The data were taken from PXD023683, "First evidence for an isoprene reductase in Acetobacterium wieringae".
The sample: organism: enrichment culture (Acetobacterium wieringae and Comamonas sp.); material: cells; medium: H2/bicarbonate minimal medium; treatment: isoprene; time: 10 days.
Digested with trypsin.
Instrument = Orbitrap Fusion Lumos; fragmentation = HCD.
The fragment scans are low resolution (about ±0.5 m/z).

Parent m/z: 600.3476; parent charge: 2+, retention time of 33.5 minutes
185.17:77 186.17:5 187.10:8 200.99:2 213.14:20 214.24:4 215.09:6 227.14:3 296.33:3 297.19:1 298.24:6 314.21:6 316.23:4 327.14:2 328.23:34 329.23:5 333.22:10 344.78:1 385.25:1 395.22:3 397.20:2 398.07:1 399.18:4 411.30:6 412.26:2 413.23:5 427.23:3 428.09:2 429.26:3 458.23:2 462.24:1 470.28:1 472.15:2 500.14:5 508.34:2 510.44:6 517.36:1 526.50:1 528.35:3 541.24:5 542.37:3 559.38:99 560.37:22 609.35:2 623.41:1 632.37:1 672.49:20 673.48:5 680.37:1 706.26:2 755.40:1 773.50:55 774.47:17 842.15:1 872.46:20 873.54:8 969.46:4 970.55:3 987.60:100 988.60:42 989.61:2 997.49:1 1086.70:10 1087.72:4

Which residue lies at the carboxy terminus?
K = lysine.

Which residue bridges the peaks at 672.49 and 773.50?
The gap is 101.01, which matches threonine (T), residue mass 101.05.

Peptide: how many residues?
It contains 11 residues.

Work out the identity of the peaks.
333.22 [y3], 559.38 [y5], 672.49 [y6], 773.50 [y7], 872.46 [y8], 987.60 [y9], 1086.70 [y10], 213.14 [b2], 328.23 [b3], 427.23 [b4], 528.35 [b5], 316.23 [y3-NH3], 510.44 [b5-H2O], 185.17 [a2], 560.37 [y5 13C], 673.48 [y6 13C], 774.47 [y7 13C], 873.54 [y8 13C], 988.60 [y9 13C], 1087.72 [y10 13C]

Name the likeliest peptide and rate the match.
{"LVDVTIPESVK": "confident, 99%"}

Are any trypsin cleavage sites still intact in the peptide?
None.

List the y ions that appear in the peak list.
y3, y5, y6, y7, y8, y9 and y10.

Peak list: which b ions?
b2, b3, b4 and b5.

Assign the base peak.
Peak at m/z 987.60, assigned y9: the last 9 residues (DVTIPESVK), charge 1+.